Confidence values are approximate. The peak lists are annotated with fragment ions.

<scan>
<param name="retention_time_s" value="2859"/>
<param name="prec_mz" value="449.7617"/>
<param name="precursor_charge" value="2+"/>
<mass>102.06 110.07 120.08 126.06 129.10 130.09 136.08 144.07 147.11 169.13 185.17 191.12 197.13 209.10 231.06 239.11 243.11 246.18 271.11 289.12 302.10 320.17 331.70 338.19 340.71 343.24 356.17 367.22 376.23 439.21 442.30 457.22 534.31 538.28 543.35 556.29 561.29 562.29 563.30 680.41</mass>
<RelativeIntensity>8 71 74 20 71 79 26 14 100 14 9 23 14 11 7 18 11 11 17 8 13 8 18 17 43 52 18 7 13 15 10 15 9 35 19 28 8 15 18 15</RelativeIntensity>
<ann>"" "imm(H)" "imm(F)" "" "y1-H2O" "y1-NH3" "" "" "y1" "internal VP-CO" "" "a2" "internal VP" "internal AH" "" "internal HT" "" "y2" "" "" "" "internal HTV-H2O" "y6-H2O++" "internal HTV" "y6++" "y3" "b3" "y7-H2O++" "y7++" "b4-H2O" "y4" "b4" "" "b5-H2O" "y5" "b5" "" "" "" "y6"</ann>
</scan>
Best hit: FAHTVPVK 0.99
Theoretical neutral mass: 897.5072 Da
Error: +1.8 ppm
Share of listed intensity explained: 81%
Bonds covered: 7 of 7
Taxon: Bombyx mori
Measured neutral mass: 897.509 Da
Specificity: one end was not made by the enzyme
Stretches of unproven order: none

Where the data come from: Species sampled: Bombyx mori. Sample conditions: material: whole animal; time: pupa, day 3 post-pupation; stage: pupa. Cleaved with trypsin. Instrument = Orbitrap Exploris 480; fragmentation = HCD.